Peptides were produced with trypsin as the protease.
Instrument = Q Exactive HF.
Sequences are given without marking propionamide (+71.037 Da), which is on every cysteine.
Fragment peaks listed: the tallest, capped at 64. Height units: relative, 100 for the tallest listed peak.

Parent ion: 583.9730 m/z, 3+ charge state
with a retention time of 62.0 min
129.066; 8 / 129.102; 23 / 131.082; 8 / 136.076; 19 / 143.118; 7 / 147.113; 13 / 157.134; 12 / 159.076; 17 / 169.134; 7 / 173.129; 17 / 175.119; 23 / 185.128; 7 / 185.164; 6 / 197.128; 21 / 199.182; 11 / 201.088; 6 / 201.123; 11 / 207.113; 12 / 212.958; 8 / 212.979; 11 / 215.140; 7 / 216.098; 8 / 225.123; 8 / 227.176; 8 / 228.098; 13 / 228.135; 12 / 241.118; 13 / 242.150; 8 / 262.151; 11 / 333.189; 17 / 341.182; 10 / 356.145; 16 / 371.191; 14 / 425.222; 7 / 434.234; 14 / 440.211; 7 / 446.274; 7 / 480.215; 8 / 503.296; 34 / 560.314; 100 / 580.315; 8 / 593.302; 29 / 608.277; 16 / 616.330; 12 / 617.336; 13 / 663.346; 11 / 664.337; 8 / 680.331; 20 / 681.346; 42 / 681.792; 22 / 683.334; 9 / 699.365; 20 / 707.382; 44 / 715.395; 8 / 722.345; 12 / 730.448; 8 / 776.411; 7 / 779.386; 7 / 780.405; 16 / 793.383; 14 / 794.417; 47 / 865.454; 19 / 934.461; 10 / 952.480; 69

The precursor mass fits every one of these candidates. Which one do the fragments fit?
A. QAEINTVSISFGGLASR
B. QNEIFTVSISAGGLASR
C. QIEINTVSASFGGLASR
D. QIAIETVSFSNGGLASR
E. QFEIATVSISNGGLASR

Chosen: C (QIEINTVSASFGGLASR).

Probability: 99%
Interpreted peaks:
| m/z | ion |
|---|---|
| 175.119 | y1 |
| 262.151 | y2 |
| 333.189 | y3 |
| 446.274 | y4 |
| 503.296 | y5 |
| 560.314 | y6 |
| 707.382 | y7 |
| 794.417 | y8 |
| 865.454 | y9 |
| 952.480 | y10 |
| 242.150 | b2 |
| 371.191 | b3 |
| 699.365 | b6 |
| 776.411 | y8-18 |
| 934.461 | y10-18 |
| 225.123 | b2-17 |
| 580.315 | b5-18 |
| 681.346 | b6-18 |
| 131.082 | int. SA-28 |
| 157.134 | int. LA-28 |
| 159.076 | int. SA |
| 173.129 | int. TV-28 |
| 185.128 | int. LA |
| 201.123 | int. TV |
| 216.098 | int. NT |
| 228.135 | int. IN |